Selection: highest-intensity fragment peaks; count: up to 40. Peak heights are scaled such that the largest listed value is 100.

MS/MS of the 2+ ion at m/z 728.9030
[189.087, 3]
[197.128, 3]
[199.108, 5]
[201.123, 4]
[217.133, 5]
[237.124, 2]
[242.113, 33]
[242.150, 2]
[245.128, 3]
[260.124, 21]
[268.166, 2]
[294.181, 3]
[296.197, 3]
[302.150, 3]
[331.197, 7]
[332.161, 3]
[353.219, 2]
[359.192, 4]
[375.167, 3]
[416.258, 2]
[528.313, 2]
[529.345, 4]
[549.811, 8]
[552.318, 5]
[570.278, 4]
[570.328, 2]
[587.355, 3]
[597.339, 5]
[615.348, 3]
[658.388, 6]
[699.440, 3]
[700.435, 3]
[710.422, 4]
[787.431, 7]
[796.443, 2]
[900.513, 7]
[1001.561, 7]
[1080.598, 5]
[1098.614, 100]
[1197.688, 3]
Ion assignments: 416.26 is y3; 529.35 is y4; 658.39 is y5; 787.43 is y6; 900.51 is y7; 1001.56 is y8; 1098.61 is y9; 549.81 is y9^2+; 1197.69 is y10; 189.09 is b2; 260.12 is b3; 359.19 is b4; 1080.60 is y9-18; 242.11 is b3-18; 331.20 is a4; 197.13 is internal-VP; 199.11 is internal-PT; 242.15 is internal-IQ; 268.17 is internal-AVP; 570.28 is internal-PTIEE
Leading candidate: TSAVPTIEELIQR
Confidence: secure
Molecular formula: C63H109N17O22 | Calculated mass: 1455.7933 Da | Precursor error: -1.3 ppm | Explained intensity: 78% | Bonds covered: 9 of 12 | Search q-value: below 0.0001 | From protein: Exodeoxyribonuclease 7 small subunit (xseB, Q8KAE9) | Protein's organism: Chlorobaculum tepidum | Precursor neutral mass: 1455.791 Da

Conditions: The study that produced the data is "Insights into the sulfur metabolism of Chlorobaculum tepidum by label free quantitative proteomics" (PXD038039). The sample is from Chlorobaculum tepidum TLS. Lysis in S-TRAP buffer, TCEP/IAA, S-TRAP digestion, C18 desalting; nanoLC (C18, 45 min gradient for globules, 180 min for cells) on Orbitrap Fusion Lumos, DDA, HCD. Sample conditions: material: whole cell lysate; time: 40 hours post incubation. The proteins underwent trypsin digestion. Ions fragmented via HCD.